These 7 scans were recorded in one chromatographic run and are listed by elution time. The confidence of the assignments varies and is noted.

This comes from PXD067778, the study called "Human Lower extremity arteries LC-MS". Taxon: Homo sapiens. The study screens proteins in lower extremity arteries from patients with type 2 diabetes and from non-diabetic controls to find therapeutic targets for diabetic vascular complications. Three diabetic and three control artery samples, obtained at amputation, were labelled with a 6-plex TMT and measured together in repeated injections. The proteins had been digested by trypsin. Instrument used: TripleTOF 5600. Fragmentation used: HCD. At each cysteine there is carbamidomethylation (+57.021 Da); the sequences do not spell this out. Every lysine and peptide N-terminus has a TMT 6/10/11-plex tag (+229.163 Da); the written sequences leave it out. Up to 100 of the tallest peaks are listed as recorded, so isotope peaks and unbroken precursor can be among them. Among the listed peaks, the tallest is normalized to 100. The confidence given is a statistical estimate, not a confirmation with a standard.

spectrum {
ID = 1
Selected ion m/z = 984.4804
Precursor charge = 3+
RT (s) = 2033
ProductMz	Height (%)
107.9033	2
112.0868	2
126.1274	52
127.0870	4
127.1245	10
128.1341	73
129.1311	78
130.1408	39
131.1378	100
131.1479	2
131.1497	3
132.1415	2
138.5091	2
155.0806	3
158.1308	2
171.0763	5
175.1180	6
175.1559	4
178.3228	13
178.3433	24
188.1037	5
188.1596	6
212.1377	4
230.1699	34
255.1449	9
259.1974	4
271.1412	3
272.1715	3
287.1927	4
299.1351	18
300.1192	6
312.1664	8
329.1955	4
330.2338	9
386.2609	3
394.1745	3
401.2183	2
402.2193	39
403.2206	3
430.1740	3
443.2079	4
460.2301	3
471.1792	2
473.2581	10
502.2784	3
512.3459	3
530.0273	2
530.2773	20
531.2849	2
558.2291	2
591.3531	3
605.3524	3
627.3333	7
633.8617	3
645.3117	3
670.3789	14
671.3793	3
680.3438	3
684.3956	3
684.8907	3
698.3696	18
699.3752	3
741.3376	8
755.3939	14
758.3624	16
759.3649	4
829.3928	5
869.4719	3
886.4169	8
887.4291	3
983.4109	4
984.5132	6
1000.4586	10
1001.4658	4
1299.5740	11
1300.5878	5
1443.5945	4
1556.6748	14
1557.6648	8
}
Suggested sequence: GDAGPAGPKGEP(+15.99)GSP(+15.99)GENGAP(+15.99)GQMGPR
Confidence: 70%
Alternative assignments: none
Identified fragments: imm R-NH3 at 112.0868, tag reporter at 126.1274, internal GP-CO at 127.0870, tag reporter at 127.1245, tag reporter at 128.1341, tag reporter at 129.1311, tag reporter at 130.1408, tag reporter at 131.1378, tag reporter at 131.1479, tag reporter at 131.1497, tag reporter M+1 at 132.1415, internal GP at 155.0806, internal P(+15.99)G at 171.0763, y1 at 175.1180, whole tag at 230.1699, y2-NH3 at 255.1449, a1 at 259.1974, y2 at 272.1715, b1 at 287.1927, internal P(+15.99)GQ at 299.1351, internal GEP(+15.99) at 300.1192, y3-NH3 at 312.1664, y3 at 329.1955, b2 at 402.2193, b2 M+1 at 403.2206, internal P(+15.99)GQM at 430.1740, y4-NH3 at 443.2079, y4 at 460.2301, b3 at 473.2581, a4 at 502.2784, b4 at 530.2773, b4 M+1 at 531.2849, b9^2 at 605.3524, b5 at 627.3333, b10^2 at 633.8617, y6 at 645.3117, b6-H2O at 680.3438, b6 at 698.3696, b6 M+1 at 699.3752, y7-NH3 at 741.3376, b7 at 755.3939, y7 at 758.3624, y7 M+1 at 759.3649, y8 at 829.3928, y9 at 886.4169, y10 at 1000.4586, y10 M+1 at 1001.4658, y13 at 1299.5740, y13 M+1 at 1300.5878, y16 at 1556.6748, y16 M+1 at 1557.6648

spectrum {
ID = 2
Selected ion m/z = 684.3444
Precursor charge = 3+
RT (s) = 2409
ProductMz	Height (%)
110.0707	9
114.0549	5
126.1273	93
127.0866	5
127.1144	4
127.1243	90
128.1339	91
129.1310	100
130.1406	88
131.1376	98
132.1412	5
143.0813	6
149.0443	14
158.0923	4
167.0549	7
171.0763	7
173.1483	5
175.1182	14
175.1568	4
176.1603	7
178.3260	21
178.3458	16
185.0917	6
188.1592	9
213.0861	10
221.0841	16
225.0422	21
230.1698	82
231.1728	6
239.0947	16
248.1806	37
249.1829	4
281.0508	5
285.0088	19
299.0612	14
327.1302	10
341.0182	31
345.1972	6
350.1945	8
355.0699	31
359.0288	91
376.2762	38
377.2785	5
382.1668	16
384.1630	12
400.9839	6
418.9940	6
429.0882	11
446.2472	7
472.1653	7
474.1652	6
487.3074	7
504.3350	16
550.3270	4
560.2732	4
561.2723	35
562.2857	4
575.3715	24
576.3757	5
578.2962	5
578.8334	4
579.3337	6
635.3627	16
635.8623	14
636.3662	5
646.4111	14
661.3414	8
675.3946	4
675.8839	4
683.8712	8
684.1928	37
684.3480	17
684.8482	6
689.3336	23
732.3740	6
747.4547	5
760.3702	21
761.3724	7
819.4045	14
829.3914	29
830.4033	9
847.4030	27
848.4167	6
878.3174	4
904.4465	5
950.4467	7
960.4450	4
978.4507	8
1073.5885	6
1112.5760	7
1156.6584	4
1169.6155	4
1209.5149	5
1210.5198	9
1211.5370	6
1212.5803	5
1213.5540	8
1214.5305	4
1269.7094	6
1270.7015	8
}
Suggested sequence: N(+0.98)TDQASMPDNTAAQK
Confidence: 99%
Alternative assignments: none
Mods: deamidation on N1 | Elemental formula: C78[13C]8H141N21[15N]2O32S | Precursor error: +3.5 ppm | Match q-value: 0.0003 | Residues the ladder does not order: P8-N10
Identified fragments: tag reporter at 126.1273, tag reporter at 127.1243, tag reporter at 128.1339, tag reporter at 129.1310, tag reporter at 130.1406, tag reporter at 131.1376, tag reporter M+1 at 132.1412, whole tag at 230.1698, whole tag M+1 at 231.1728, internal PDN at 327.1302, b1 at 345.1972, y1 at 376.2762, y1 M+1 at 377.2785, b2 at 446.2472, y2-NH3 at 487.3074, y2 at 504.3350, b3 at 561.2723, y3 at 575.3715, y3 M+1 at 576.3757, y4 at 646.4111, a4 at 661.3414, precursor^3 at 684.3480, b4 at 689.3336, a5 at 732.3740, y5 at 747.4547, b5 at 760.3702, b5 M+1 at 761.3724, a6 at 819.4045, b6-H2O at 829.3914, b6 at 847.4030, a7 at 950.4467, b7-H2O at 960.4450, b7 at 978.4507, y8 at 1073.5885

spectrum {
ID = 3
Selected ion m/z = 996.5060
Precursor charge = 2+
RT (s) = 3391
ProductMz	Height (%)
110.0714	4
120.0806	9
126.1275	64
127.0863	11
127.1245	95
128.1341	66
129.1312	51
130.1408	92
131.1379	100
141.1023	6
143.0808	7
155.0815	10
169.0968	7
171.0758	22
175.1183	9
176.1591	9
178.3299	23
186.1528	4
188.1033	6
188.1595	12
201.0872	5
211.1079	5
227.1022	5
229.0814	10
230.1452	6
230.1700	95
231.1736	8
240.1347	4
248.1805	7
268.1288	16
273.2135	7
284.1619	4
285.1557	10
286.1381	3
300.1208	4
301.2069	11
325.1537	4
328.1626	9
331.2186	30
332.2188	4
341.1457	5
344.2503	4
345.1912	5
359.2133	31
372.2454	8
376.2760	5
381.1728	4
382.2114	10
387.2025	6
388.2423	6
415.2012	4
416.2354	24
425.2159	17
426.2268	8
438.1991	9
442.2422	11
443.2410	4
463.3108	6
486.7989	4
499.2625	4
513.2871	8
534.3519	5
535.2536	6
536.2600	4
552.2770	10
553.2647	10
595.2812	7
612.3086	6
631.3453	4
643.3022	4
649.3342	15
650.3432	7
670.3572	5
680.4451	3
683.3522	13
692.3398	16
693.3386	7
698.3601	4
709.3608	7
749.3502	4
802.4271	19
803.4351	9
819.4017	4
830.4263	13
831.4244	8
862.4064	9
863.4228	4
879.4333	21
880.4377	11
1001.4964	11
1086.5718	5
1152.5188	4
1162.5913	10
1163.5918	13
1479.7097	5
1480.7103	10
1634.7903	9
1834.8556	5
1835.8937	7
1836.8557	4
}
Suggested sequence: EGPP(+15.99)GFP(+15.99)GLP(+15.99)GPP(+15.99)GPP(+15.99)GR
Confidence: 75%
Alternative assignments: none
Identified fragments: imm F at 120.0806, tag reporter at 126.1275, tag reporter at 127.1245, tag reporter at 128.1341, tag reporter at 129.1312, tag reporter at 130.1408, tag reporter at 131.1379, y1 at 175.1183, whole tag at 230.1700, whole tag M+1 at 231.1736, internal GPP(+15.99) at 268.1288, internal P(+15.99)GL at 284.1619, internal GPP(+15.99)G at 325.1537, y3-NH3 at 328.1626, a1 at 331.2186, a1 M+1 at 332.2188, y3 at 345.1912, b1 at 359.2133, a2 at 388.2423, internal PP(+15.99)GF at 415.2012, b2 at 416.2354, y4-NH3 at 425.2159, internal P(+15.99)GPP(+15.99)G at 438.1991, y4 at 442.2422, y5 at 499.2625, b3 at 513.2871, internal P(+15.99)GPP(+15.99)GP at 535.2536, internal P(+15.99)GPP(+15.99)GP M+1 at 536.2600, y6-NH3 at 595.2812, y6 at 612.3086, b5 at 683.3522, y7-NH3 at 692.3398, y7-NH3 M+1 at 693.3386, y7 at 709.3608, y8-NH3 at 749.3502, a6 at 802.4271, a6 M+1 at 803.4351, b6 at 830.4263, b6 M+1 at 831.4244, y9-NH3 at 862.4064, y9 at 879.4333, y9 M+1 at 880.4377, y12 at 1162.5913, y12 M+1 at 1163.5918, y15 at 1479.7097

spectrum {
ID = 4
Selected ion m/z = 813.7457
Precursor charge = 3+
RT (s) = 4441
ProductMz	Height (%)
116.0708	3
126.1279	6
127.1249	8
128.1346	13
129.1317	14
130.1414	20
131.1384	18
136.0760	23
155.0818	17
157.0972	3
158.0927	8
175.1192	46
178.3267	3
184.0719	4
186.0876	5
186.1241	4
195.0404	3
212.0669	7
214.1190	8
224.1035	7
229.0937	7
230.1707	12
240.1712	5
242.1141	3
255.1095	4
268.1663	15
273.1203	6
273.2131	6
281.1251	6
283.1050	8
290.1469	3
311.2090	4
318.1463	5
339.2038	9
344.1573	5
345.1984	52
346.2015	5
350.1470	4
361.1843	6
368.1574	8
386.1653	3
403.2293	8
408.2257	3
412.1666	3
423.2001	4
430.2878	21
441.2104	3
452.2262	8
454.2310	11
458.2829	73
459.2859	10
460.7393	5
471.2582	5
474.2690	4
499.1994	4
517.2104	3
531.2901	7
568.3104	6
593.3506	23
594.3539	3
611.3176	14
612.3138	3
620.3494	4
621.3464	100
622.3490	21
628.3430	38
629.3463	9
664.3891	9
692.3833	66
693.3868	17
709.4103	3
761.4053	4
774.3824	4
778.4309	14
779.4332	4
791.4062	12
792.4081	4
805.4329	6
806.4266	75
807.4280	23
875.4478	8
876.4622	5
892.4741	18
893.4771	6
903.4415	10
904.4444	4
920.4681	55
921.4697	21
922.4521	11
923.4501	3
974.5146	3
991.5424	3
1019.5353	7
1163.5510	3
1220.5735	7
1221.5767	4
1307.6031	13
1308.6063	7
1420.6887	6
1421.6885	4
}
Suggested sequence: DLYANNVLSGGT(-18.01)TMYPGIADR
Confidence: 40%
Alternative assignments: DLYANNVLSGGTT(-18.01)MYPGIADR - 40%; DLYANNVLS(-18.01)GGTTMYPGIADR - 5%
The fragments leave the site open.
Identified fragments (best match): tag reporter at 126.1279, tag reporter at 127.1249, tag reporter at 128.1346, tag reporter at 129.1317, tag reporter at 130.1414, tag reporter at 131.1384, imm Y at 136.0760, internal PG at 155.0818, y1-NH3 at 158.0927, y1 at 175.1192, internal AN at 186.0876, internal NV-CO at 186.1241, internal NV at 214.1190, internal GT(-18.01)T-H2O at 224.1035, internal NN at 229.0937, whole tag at 230.1707, internal GT(-18.01)T at 242.1141, internal PGI at 268.1663, y2-NH3 at 273.1203, y2 at 290.1469, internal YPG at 318.1463, internal PGIA at 339.2038, y3-NH3 at 344.1573, b1 at 345.1984, b1 M+1 at 346.2015, y3 at 361.1843, a2 at 430.2878, internal PGIAD at 454.2310, b2 at 458.2829, b2 M+1 at 459.2859, y4 at 474.2690, y5 at 531.2901, a3 at 593.3506, a3 M+1 at 594.3539, y6-NH3 at 611.3176, b3 at 621.3464, b3 M+1 at 622.3490, y6 at 628.3430, y6 M+1 at 629.3463, a4 at 664.3891, b4 at 692.3833, b4 M+1 at 693.3868, y7-NH3 at 774.3824, a5 at 778.4309, a5 M+1 at 779.4332, y7 at 791.4062, y7 M+1 at 792.4081, b5 at 806.4266, b5 M+1 at 807.4280, a6 at 892.4741, a6 M+1 at 893.4771, b6-NH3 at 903.4415, b6-NH3 M+1 at 904.4444, b6 at 920.4681, b6 M+1 at 921.4697, y8 at 922.4521, y8 M+1 at 923.4501, a7 at 991.5424, b7 at 1019.5353, y11 at 1163.5510, y12 at 1220.5735, y12 M+1 at 1221.5767, y13 at 1307.6031, y13 M+1 at 1308.6063, y14 at 1420.6887, y14 M+1 at 1421.6885

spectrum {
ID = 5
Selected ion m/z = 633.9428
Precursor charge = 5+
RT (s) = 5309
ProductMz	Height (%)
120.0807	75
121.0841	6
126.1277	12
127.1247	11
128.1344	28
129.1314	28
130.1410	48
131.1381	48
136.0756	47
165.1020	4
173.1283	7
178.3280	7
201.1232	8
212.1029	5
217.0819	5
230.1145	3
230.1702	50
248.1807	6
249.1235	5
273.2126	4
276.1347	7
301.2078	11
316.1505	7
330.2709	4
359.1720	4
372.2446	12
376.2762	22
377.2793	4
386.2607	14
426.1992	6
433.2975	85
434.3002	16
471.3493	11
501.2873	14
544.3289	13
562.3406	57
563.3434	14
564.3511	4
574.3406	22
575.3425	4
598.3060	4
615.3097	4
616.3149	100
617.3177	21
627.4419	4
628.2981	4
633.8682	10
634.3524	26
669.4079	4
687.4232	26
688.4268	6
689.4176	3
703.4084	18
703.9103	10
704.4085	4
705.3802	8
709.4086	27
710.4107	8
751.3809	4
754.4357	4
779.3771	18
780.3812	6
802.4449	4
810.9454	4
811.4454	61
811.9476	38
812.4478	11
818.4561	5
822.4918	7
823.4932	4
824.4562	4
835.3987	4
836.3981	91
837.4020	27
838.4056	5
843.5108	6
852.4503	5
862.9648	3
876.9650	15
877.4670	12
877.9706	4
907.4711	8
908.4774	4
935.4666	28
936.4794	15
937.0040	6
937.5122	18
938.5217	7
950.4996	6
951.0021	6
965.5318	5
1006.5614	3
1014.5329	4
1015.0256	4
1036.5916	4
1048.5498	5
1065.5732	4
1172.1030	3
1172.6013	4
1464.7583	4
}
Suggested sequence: AAEDYGVIKTDMFQTVDLFEGK via the M+1 peak
Confidence: 99%
Alternative assignments: none
Mods: only the fixed ones | Elemental formula: C135[13C]12H229N28[15N]3O43S | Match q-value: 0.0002 | Residues the ladder does not order: T10-D11
Identified fragments: imm F at 120.0807, imm F M+1 at 121.0841, tag reporter at 126.1277, tag reporter at 127.1247, tag reporter at 128.1344, tag reporter at 129.1314, tag reporter at 130.1410, tag reporter at 131.1381, imm Y at 136.0756, internal TV-CO at 173.1283, internal TV at 201.1232, internal QT-H2O at 212.1029, internal TD at 217.0819, internal QT at 230.1145, whole tag at 230.1702, a1 at 273.2126, internal FQ at 276.1347, b1 at 301.2078, internal TVD at 316.1505, b2 at 372.2446, y1 at 376.2762, y1 M+1 at 377.2793, y2 at 433.2975, y2 M+1 at 434.3002, internal IK at 471.3493, b3 at 501.2873, y3-H2O at 544.3289, y3 at 562.3406, y3 M+1 at 563.3434, y3 M+2 at 564.3511, internal KTD at 574.3406, internal KTD M+1 at 575.3425, b4-H2O at 598.3060, b4 at 616.3149, b4 M+1 at 617.3177, internal GVIK at 627.4419, internal IKTD at 687.4232, internal IKTD M+1 at 688.4268, b9^2 at 703.4084, b9^2 M+1 at 703.9103, b9^2 M+2 at 704.4085, internal KTDM at 705.3802, y4 at 709.4086, y4 M+1 at 710.4107, a5 at 751.3809, b5 at 779.3771, b5 M+1 at 780.3812, b11-H2O^2 at 802.4449, b11^2 at 811.4454, b11^2 M+1 at 811.9476, b11^2 M+2 at 812.4478, y5 at 822.4918, y5 M+1 at 823.4932, b6 at 836.3981, b6 M+1 at 837.4020, b6 M+2 at 838.4056, b12^2 at 876.9650, b12^2 M+1 at 877.4670, b12^2 M+2 at 877.9706, a7 at 907.4711, a7 M+1 at 908.4774, b7 at 935.4666, y6 at 937.5122, y6 M+1 at 938.5217, b13^2 at 950.4996, b13^2 M+1 at 951.0021, b14^2 at 1014.5329, b14^2 M+1 at 1015.0256, y7 at 1036.5916, b8 at 1048.5498, b17^2 at 1172.1030, b17^2 M+1 at 1172.6013

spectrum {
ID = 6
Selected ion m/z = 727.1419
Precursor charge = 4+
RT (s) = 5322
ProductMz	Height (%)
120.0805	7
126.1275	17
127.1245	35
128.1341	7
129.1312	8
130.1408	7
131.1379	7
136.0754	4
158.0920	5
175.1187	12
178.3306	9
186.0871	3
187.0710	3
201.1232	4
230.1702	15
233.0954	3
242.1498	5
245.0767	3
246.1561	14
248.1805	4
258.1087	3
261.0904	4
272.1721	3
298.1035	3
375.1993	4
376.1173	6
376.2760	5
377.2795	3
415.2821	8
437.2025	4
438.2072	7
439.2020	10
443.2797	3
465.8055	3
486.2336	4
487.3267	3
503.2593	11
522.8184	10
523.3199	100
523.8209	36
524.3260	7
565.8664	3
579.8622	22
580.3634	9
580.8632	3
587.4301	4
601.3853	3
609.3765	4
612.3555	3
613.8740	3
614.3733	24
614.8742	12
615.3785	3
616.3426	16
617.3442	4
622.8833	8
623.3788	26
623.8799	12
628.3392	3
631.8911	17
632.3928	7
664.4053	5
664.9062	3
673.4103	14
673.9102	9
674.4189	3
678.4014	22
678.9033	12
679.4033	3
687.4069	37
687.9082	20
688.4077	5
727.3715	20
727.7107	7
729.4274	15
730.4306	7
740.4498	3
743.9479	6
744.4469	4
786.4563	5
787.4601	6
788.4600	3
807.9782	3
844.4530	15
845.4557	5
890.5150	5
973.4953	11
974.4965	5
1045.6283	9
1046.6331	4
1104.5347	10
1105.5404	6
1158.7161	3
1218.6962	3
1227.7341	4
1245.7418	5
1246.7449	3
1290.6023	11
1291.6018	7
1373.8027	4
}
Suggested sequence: KLETDISQIQGEMEDIIQEAR via the M+1 peak
Confidence: 99%
Alternative assignments: none
Mods: only the fixed ones | Elemental formula: C118[13C]8H212N30[15N]2O43S | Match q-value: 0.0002 | Residues the ladder does not order: L2-E3, G11-E12
Identified fragments: tag reporter at 126.1275, tag reporter at 127.1245, tag reporter at 128.1341, tag reporter at 129.1312, tag reporter at 130.1408, tag reporter at 131.1379, y1-NH3 at 158.0920, y1 at 175.1187, internal QG at 186.0871, internal GE at 187.0710, internal IS at 201.1232, whole tag at 230.1702, internal EM-CO at 233.0954, internal QI at 242.1498, internal ED at 245.0767, y2 at 246.1561, internal QE at 258.1087, internal EM at 261.0904, y3 at 375.1993, internal MED at 376.1173, b3^2 at 415.2821, b4^2 at 465.8055, y4-NH3 at 486.2336, y4 at 503.2593, b5^2 at 523.3199, b5^2 M+1 at 523.8209, b5^2 M+2 at 524.3260, b6^2 at 579.8622, b6^2 M+1 at 580.3634, b6^2 M+2 at 580.8632, b1 at 587.4301, b7-H2O^2 at 614.3733, b7-H2O^2 M+1 at 614.8742, b7-H2O^2 M+2 at 615.3785, y5 at 616.3426, y5 M+1 at 617.3442, b7^2 at 623.3788, b7^2 M+1 at 623.8799, b8-H2O^2 at 678.4014, b8-H2O^2 M+1 at 678.9033, b8-H2O^2 M+2 at 679.4033, b8^2 at 687.4069, b8^2 M+1 at 687.9082, b8^2 M+2 at 688.4077, y6 at 729.4274, y6 M+1 at 730.4306, b9^2 at 743.9479, b9^2 M+1 at 744.4469, b10^2 at 807.9782, y7 at 844.4530, y7 M+1 at 845.4557, y8 at 973.4953, y8 M+1 at 974.4965, b5 at 1045.6283, b5 M+1 at 1046.6331, y9 at 1104.5347, y9 M+1 at 1105.5404, b6 at 1158.7161, b7-H2O at 1227.7341, b7 at 1245.7418, b7 M+1 at 1246.7449, y11 at 1290.6023, y11 M+1 at 1291.6018, b8 at 1373.8027

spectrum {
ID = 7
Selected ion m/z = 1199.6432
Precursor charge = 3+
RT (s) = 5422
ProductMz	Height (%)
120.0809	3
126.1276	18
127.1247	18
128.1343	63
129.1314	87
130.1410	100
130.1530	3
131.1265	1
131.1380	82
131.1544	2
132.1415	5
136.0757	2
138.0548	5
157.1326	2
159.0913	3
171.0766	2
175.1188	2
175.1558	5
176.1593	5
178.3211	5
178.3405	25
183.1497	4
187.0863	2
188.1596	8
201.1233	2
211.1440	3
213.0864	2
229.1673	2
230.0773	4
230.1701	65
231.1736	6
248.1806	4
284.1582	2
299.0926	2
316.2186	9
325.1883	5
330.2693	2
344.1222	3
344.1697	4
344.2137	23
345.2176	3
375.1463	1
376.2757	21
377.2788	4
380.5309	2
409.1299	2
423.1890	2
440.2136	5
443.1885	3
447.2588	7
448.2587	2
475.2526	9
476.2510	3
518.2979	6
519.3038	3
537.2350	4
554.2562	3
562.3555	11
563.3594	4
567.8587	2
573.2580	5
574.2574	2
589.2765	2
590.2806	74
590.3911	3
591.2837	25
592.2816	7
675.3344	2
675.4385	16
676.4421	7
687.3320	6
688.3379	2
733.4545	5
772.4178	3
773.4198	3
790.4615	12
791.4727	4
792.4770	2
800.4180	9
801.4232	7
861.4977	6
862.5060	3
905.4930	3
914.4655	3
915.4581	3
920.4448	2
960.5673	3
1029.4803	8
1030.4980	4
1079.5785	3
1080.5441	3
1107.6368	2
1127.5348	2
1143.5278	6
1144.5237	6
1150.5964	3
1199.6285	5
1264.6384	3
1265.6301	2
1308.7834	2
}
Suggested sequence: NMDPLNDNVTSLLNASSDKFVADLWK via the M+2 peak
Confidence: 95%
Alternative assignments: none
Mods: only the fixed ones | Elemental formula: C151[13C]12H259N36[15N]3O49S | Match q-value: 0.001 | Residues the ladder does not order: V9-K19
Identified fragments: imm F at 120.0809, tag reporter at 126.1276, tag reporter at 127.1247, tag reporter at 128.1343, tag reporter at 129.1314, tag reporter at 130.1410, tag reporter at 131.1380, tag reporter M+1 at 132.1415, imm W at 159.0913, internal PL-CO at 183.1497, internal VT at 201.1233, internal PL at 211.1440, internal DP at 213.0864, internal ND at 230.0773, whole tag at 230.1701, whole tag M+1 at 231.1736, a1 at 316.2186, internal PLN at 325.1883, internal NDN at 344.1222, b1 at 344.2137, b1 M+1 at 345.2176, y1 at 376.2757, y1 M+1 at 377.2788, internal DPLN at 440.2136, internal NDNV at 443.1885, a2 at 447.2588, a2 M+1 at 448.2587, b2 at 475.2526, internal PLNDN at 554.2562, y2 at 562.3555, y2 M+1 at 563.3594, b3-NH3 at 573.2580, b3-NH3 M+1 at 574.2574, b3 at 590.2806, b3 M+1 at 591.2837, b3 M+2 at 592.2816, y3 at 675.4385, y3 M+1 at 676.4421, b4 at 687.3320, b4 M+1 at 688.3379, a5 at 772.4178, a5 M+1 at 773.4198, y4 at 790.4615, b5 at 800.4180, b5 M+1 at 801.4232, y5 at 861.4977, y5 M+1 at 862.5060, b6 at 914.4655, y6 at 960.5673, b7 at 1029.4803, y7 at 1107.6368, b8 at 1143.5278, b8 M+1 at 1144.5237